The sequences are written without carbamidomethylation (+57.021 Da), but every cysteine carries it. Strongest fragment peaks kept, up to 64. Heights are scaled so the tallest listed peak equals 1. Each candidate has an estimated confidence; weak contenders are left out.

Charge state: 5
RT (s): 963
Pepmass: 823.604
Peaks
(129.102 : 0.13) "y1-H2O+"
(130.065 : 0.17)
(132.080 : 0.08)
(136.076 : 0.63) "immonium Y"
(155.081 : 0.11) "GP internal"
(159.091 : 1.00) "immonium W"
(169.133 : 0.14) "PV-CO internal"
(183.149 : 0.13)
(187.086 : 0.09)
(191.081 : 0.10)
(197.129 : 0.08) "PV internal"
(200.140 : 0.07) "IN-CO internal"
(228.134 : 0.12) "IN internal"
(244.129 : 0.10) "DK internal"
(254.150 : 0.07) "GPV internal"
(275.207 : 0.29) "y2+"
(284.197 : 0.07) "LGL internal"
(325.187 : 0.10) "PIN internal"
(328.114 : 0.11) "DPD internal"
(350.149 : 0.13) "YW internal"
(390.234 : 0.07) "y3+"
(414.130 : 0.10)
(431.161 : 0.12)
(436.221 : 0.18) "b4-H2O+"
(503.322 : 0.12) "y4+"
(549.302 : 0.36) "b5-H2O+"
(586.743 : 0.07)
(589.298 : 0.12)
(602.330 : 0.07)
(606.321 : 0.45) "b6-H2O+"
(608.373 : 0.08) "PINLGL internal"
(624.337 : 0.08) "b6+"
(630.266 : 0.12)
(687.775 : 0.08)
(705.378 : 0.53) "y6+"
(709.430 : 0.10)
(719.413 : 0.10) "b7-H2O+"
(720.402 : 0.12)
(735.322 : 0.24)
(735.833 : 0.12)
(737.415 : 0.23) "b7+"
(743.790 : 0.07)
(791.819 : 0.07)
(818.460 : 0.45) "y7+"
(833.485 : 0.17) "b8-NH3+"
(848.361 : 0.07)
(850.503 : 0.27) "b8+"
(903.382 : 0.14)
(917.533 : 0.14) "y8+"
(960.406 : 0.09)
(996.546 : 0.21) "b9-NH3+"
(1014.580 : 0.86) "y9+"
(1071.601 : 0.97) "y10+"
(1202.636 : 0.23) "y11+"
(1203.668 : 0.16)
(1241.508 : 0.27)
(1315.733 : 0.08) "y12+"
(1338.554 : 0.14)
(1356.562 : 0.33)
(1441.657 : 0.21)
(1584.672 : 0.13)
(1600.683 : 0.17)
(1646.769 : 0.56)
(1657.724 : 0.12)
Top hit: EPINLGLLYWEDPDDMGHHLGPDSPLMGPVISDIDKK (90%)
Modified residues: none | Theoretical neutral mass: 4112.9864 Da | Share of listed intensity explained: 67% | Cleavages seen: 13 of 36 | Precursor neutral mass: 4112.984 Da | Order not shown by the fragments: E1-G6, Y9-P25, S32-D33

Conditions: Sample details: material: cells. Proteolytic enzyme: trypsin. Instrument | Orbitrap Fusion Lumos.